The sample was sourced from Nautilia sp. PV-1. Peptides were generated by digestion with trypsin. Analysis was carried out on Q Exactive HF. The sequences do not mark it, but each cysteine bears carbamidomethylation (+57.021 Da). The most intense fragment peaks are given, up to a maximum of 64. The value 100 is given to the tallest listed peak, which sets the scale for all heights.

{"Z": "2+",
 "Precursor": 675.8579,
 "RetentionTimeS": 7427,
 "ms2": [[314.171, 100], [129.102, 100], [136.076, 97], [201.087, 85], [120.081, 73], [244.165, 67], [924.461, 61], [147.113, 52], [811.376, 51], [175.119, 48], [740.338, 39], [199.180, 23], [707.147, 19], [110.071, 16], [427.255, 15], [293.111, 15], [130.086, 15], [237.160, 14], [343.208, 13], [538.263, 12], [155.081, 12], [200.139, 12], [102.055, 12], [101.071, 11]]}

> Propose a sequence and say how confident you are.
AELILAMAYNNK
Probability correct: 0.99

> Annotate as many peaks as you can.
102.055,imm. E
129.102,y1-H2O
130.086,y1-NH3
136.076,imm. Y
147.113,y1
201.087,b2
314.171,b3
427.255,b4
538.263,y4
740.338,y6
811.376,y7
924.461,y8

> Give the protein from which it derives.
Arginine decarboxylase (speA, B9L829, Nautilia profundicola), residues 113 to 124.

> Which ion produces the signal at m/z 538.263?
m/z 538.263 represents y4, namely the last 4 residues (YNNK), charge 1+.